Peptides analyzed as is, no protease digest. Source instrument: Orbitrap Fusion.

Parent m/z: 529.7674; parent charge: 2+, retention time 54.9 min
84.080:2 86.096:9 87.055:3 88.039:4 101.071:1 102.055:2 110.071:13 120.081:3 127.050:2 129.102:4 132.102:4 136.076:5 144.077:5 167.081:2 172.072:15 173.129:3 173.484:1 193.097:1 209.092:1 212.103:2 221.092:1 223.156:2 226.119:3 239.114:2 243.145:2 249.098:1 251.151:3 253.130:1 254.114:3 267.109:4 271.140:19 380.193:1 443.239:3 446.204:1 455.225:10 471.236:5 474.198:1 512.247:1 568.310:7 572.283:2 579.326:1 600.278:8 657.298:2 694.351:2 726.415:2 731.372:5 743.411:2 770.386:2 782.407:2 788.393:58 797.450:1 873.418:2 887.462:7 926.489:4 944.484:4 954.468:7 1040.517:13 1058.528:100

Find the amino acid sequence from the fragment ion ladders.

The precursor's neutral mass is 1057.520 Da, given m/z 529.7674 and charge 2+.

y fragments, read from the C-terminus, starting with one water and one proton (19.018):
y1 132.102: +113.084 = L/I
y 455.225: +323.123 = tentatively H + W, order unknown
y 568.310: +113.085 = L/I
y 731.372: +163.062 = Y
y 788.393: +57.021 = G
y 887.462: +99.069 = V
y 944.484: +57.022 = G
Last y -> MH+ (whole peptide): 114.04 = N

Stepping through the b ions from the N-terminus, beginning from a proton (1.007):
b2 172.072: +171.065 = tentatively G + N, order unknown
b3 271.140: +99.068 = V

Sequence with mass gaps: NGVGYL(323.123 Da)L. Each L may be isoleucine.

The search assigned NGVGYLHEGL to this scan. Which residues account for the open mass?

The gap of 323.123 is HEG, calculated 323.123.
Total: 1057.519 Da calculated, 1057.520 Da from the precursor.

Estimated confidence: 0.99
Peak identities:
imm L/I	86.096
a1	87.055
imm E	102.055
imm H	110.071
y1	132.102
imm Y	136.076
a2	144.077
b2	172.072
GY-CO internal	193.097
GY internal	221.092
LH-CO internal	223.156
HE-CO internal	239.114
a3	243.145
HE-H2O internal	249.098
LH internal	251.151
b3-H2O	253.130
b3-NH3	254.114
HE internal	267.109
b3	271.140
LHE internal	380.193
y4	455.225
GYLH internal	471.236
b5-NH3	474.198
y5	568.310
y6	731.372
y7-H2O	770.386
y7	788.393
y8	887.462
y9	944.484
precursor	1058.528